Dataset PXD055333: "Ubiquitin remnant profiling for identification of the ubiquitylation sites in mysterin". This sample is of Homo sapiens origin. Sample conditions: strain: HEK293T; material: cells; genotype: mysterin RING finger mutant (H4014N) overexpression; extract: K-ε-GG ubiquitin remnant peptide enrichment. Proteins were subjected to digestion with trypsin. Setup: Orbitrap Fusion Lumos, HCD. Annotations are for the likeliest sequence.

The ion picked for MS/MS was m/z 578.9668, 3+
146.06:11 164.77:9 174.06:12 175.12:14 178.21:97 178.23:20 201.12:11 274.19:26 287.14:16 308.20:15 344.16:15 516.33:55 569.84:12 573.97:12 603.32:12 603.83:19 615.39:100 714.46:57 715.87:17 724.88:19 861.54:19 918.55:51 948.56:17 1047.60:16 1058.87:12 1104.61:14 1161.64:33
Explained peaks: a1 = 146.06; b1 = 174.06; y1 = 175.12; y2 = 274.19; b2 = 287.14; y4(2+) = 308.20; b3 = 344.16; y3 = 516.33; y4 = 615.39; y5 = 714.46; y13-H2O(2+) = 715.87; y13(2+) = 724.88; y6 = 861.54; y7 = 918.55; y8 = 1047.60; y9 = 1104.61; y10 = 1161.64
Likeliest peptide: [Acetyl]-MLGTEGGEGFVVK[GG]VR
How sure: 99%
Chemical formula: C75H123N21O24S
Intensity explained: 69%
Cleavages seen: 13 of 14
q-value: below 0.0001
Observed mass: 1733.879 Da